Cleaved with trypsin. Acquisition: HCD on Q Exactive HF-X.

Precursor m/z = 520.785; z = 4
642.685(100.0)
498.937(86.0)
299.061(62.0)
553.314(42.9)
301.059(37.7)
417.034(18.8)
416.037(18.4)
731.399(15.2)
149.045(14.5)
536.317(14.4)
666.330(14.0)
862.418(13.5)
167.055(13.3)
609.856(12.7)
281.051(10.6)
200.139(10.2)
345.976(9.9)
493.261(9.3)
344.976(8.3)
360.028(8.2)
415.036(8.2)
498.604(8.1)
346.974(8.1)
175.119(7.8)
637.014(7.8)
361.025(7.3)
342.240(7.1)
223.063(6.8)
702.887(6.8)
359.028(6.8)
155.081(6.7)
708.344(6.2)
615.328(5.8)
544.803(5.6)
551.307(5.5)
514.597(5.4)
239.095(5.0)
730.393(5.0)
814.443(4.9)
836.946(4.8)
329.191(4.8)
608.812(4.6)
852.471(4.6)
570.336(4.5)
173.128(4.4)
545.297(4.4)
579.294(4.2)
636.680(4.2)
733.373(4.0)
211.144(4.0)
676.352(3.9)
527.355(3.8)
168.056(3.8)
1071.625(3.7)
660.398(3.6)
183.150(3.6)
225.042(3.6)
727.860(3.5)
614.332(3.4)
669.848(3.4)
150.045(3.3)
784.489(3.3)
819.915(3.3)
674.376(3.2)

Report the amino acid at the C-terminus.
R, that is, arginine.

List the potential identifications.
GPPRGGPGGELPRGPQAGLGPR
ID confidence: 99%

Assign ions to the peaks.
155.081 -> b2, 175.119 -> y1, 329.191 -> y3, 544.803 -> y11-NH3++, 553.314 -> y11++, 570.336 -> y6, 609.856 -> y12++, 642.685 -> y20+++, 674.376 -> y13++, 676.352 -> b8, 702.887 -> y14++, 731.399 -> y15++, 733.373 -> b9, 836.946 -> y18++, 852.471 -> y9, 862.418 -> b10

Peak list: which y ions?
y1, y3, y6, y9, y11, y12, y13, y14, y15, y18 and y20.

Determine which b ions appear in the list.
b2, b8, b9 and b10.

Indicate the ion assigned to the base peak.
mz=642.685; ion=y20+++; description=the last 20 residues (PRGGPGGELPRGPQAGLGPR), charge 3+